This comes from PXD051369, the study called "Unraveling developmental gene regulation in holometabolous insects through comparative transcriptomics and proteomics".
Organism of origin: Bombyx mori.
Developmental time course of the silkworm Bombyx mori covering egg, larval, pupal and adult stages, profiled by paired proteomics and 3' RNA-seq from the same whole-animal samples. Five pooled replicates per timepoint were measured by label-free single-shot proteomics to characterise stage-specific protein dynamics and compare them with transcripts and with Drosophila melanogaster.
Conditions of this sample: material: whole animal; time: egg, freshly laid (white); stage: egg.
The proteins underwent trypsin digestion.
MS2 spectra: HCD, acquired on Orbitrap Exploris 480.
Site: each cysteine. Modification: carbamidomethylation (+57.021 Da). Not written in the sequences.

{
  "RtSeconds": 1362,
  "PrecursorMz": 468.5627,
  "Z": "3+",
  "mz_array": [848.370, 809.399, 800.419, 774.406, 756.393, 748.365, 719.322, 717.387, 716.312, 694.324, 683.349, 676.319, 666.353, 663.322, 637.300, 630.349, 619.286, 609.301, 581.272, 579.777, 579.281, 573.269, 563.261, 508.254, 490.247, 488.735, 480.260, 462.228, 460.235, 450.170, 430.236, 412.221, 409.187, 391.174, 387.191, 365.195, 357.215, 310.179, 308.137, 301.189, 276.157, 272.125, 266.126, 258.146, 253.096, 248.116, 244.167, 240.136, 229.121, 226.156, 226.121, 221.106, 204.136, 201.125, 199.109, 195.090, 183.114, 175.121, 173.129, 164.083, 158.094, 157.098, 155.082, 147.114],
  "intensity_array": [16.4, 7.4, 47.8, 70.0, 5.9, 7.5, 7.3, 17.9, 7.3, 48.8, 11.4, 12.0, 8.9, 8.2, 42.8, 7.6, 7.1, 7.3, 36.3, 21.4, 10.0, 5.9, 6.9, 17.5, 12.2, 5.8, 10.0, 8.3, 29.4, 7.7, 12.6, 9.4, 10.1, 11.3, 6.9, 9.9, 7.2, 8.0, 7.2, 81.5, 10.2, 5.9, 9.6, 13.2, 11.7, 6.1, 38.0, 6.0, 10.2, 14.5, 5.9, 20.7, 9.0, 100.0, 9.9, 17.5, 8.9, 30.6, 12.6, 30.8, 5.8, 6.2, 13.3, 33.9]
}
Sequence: DLQAKEEQGEEK (0.99)
Mods: none
Monoisotopic mass: 1402.6576 Da
Mass error: +6.2 ppm
Bond coverage: 7 of 11
Observed mass: 1402.666 Da
Peak annotations:
y1	147.114
y2	276.157
y4	462.228
y6	719.322
y7	848.370
y8(2+)	488.735
b2	229.121
y2-H2O	258.146
y3-H2O	387.191
y10-H2O(2+)	579.281
y10-NH3(2+)	579.777
a2	201.125